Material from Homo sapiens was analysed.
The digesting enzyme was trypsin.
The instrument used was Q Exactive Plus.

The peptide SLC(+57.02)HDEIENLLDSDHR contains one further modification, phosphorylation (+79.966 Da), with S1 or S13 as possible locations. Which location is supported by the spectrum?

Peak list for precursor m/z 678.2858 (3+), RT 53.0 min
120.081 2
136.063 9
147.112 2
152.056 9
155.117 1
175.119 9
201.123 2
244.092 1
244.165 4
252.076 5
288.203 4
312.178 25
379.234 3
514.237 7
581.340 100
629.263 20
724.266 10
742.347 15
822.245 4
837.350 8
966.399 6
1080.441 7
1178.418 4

With the modification at S1, the peptide reads S(+79.97)LC(+57.02)HDEIENLLDSDHR. Placement on S1 fits y4 at 514.237, y5 at 629.263 and y6 at 742.347; placement on S13 does not.

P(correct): 0.99
Explained peaks:
- y1, 175.119
- internal-EN, 244.092
- y2, 312.178
- y4, 514.237
- y5, 629.263
- b6-H3PO4, 724.266
- y6, 742.347
- b6, 822.245
- b7-H3PO4, 837.350
- b8-H3PO4, 966.399
- b9-H3PO4, 1080.441
- b9, 1178.418